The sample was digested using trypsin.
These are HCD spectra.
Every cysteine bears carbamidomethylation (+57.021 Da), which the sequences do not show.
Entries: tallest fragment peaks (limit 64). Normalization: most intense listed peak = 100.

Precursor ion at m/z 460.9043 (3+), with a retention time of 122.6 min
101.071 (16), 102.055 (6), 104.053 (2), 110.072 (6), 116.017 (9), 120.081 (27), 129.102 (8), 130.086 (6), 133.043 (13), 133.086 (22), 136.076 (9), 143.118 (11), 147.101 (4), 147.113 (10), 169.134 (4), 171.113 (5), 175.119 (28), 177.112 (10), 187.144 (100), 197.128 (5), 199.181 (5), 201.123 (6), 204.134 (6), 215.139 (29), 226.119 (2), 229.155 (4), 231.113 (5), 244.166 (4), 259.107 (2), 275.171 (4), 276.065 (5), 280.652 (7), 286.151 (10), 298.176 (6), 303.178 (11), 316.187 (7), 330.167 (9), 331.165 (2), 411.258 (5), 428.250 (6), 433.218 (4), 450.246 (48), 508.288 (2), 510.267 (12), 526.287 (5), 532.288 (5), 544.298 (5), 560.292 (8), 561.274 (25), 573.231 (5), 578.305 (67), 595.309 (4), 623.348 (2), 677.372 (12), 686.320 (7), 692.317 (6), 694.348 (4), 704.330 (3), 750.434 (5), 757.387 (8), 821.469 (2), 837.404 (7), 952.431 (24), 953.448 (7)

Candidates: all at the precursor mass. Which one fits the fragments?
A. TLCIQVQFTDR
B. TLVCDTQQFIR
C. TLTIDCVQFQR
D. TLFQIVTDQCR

The answer is C.

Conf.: firm, 99%
Fragment annotation: 101.071 is Imm-Q | 120.081 is Imm-F | 133.043 is Imm-C(cam) | 175.119 is y1 | 187.144 is a2 | 197.128 is b2-H2O | 215.139 is b2 | 276.065 is internal DC | 286.151 is y2-NH3 | 298.176 is b3-H2O | 303.178 is y2 | 316.187 is b3 | 330.167 is internal TID | 411.258 is b4-H2O | 433.218 is y3-NH3 | 450.246 is y3 | 526.287 is b5-H2O | 544.298 is b5 | 560.292 is y4-H2O | 561.274 is y4-NH3 | 578.305 is y4 | 677.372 is y5 | 686.320 is b6-H2O | 704.330 is b6 | 837.404 is y6 | 952.431 is y7